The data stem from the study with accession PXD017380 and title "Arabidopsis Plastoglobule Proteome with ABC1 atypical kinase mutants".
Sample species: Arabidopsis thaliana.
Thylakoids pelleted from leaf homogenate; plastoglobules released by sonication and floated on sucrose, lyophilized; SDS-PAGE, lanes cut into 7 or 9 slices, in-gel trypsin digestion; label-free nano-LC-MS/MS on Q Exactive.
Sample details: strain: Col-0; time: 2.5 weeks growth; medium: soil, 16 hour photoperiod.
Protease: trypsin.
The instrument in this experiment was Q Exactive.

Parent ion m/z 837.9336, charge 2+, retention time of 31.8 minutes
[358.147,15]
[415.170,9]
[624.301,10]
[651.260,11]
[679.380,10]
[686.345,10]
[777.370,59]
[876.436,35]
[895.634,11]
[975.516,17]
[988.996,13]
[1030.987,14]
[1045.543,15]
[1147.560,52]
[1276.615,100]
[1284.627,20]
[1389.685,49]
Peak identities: y7 777.370, y8 876.436, y9 975.516, y11 1147.560, y12 1276.615, y13 1389.685, y13-18^2 686.345
Assignment: TAIIEGDVVGGTC[Carbamidomethyl]VNR[Methyl] [0.35]
Measured neutral mass: 1673.853 Da